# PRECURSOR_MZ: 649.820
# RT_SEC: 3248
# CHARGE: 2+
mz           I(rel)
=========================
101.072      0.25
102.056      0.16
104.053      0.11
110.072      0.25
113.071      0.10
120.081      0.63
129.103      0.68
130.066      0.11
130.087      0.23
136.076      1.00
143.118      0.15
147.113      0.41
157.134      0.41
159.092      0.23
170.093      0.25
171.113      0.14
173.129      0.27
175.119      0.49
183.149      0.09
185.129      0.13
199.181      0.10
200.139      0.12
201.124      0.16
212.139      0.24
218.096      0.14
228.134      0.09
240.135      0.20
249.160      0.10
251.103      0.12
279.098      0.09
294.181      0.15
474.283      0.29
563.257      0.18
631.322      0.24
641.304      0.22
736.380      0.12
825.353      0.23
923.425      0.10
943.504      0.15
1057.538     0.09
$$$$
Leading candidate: RYQDFDWLR (90%)
Modifications: none
Molecular formula: C60H83N17O16
Calculated monoisotopic mass: 1297.6204 Da
Explained intensity: 40%
Cleavages seen: 3 of 8
Residues the ladder does not order: R1-D4, F5-D6, W7-L8
Peak assignments:
175.119 y1
474.283 y3
736.380 y5
563.257 b4
825.353 b6
641.304 precursor-NH3++
101.072 immonium Q
120.081 immonium F
136.076 immonium Y
159.092 immonium W

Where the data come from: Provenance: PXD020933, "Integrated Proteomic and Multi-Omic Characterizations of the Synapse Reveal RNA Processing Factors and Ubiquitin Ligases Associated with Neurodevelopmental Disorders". The study covers Homo sapiens and Mus musculus. Experimental condition: strain: hiPSC-derived induced neurons; material: induced neurons; time: 3 weeks; extract: postsynaptic density fraction. Proteolytic enzyme: trypsin. Instrument used: Q Exactive. Fragmentation used: HCD.